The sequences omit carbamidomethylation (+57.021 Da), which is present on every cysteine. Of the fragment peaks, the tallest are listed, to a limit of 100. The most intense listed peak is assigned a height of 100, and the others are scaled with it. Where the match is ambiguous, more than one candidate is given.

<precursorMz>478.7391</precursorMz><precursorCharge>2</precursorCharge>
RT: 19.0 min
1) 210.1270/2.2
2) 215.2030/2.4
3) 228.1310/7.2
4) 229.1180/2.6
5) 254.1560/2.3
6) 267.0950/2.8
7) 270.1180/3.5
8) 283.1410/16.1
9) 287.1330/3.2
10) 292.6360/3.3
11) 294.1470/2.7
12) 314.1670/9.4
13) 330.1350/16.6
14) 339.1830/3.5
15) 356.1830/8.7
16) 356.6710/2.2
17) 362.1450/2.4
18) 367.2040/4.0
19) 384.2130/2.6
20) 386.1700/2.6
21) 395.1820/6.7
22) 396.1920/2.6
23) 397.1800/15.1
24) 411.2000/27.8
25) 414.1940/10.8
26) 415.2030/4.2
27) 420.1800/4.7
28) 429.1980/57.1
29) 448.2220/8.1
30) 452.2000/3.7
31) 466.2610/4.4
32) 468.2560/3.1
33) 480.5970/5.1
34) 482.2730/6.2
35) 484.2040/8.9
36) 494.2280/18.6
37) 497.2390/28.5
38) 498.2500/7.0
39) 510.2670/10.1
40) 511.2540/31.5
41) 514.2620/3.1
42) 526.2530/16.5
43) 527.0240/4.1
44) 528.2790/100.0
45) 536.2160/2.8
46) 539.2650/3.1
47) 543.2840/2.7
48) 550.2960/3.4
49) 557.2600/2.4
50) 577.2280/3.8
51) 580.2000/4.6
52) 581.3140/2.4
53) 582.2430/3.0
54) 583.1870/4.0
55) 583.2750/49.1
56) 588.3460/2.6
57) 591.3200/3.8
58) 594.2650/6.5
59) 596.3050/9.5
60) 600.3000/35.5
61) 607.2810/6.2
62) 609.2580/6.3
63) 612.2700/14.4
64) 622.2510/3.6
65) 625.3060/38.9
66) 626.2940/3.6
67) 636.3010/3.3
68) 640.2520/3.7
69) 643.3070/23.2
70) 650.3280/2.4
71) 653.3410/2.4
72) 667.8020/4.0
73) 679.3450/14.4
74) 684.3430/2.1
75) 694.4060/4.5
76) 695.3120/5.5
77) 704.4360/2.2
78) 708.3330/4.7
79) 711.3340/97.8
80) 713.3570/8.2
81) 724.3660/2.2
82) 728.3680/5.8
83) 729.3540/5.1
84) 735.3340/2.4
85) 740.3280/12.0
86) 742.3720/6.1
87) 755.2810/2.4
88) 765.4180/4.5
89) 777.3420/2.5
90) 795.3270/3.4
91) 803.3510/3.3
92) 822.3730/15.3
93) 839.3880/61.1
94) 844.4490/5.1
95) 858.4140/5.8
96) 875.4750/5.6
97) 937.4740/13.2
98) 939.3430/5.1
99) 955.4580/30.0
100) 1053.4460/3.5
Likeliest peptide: VDVDPGQQV
Confidence: firm
Molecular formula: C40H65N11O16
Calculated monoisotopic mass: 955.4611 Da
Share of listed intensity explained: 49%
Bond coverage: 7 of 8
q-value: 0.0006
Source protein: MARVEL domain-containing protein (L914_10627, W2N8Q4)
Observed mass: 955.464 Da
Termini: one end was not made by the enzyme
Order not shown by the fragments: V1-D2
Fragment assignments: 528.28: y5 | 643.31: y6 +D | 742.37: y7 +V | 314.17: b3 +VDV | 429.20: b4 +D | 526.25: b5 +P | 583.28: b6 +G | 711.33: b7 +Q | 839.39: b8 +Q | 229.12: y2-NH3 | 414.19: y4-NH3 | 511.25: y5-NH3 | 724.37: y7-H2O | 822.37: b8-NH3 | 283.14: internal PGQ | 411.20: internal PGQQ

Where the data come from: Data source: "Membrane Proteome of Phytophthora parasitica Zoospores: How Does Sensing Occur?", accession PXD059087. The material is from Phytophthora nicotianae. The proteins had been digested by trypsin. For these measurements the instrument was timsTOF Pro.